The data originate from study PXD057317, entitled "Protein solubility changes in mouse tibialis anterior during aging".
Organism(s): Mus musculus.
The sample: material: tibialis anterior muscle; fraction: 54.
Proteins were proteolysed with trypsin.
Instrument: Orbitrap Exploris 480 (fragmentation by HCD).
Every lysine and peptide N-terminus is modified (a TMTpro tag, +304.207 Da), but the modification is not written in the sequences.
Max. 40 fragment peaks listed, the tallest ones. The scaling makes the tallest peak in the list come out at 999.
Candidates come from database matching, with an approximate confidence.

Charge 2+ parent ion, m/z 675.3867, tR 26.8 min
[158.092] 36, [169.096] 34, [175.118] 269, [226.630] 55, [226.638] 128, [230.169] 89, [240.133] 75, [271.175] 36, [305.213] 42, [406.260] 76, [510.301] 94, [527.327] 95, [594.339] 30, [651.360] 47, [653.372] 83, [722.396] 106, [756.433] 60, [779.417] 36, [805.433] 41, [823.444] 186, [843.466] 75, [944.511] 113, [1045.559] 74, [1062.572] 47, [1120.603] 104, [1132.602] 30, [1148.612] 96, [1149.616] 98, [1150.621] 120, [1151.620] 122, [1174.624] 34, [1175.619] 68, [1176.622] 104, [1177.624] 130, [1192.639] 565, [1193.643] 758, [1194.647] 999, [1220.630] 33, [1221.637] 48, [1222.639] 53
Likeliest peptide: TTSGATPAAIR
Match probability: 99%
Molecular formula: C51[13C]7H101N15[15N]2O19
Calculated mass: 1348.7635 Da
Precursor mass error: -3.5 ppm
Cleavages seen: 8 of 10
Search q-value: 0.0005
Protein: Macrophage-capping protein (Capg, Q99LB4)
Explained peaks: 158.092 -> y(1)-NH3, 175.118 -> y(1), 240.133 -> int PAA, 271.175 -> y(2)-NH3, 305.213 -> intact tag, 406.260 -> b(1), 510.301 -> y(5)-NH3, 527.327 -> y(5), 594.339 -> b(3), 651.360 -> b(4), 722.396 -> b(5), 756.433 -> y(8), 805.433 -> b(6)-H2O, 823.444 -> b(6), 843.466 -> y(9), 944.511 -> y(10), 1062.572 -> b(9)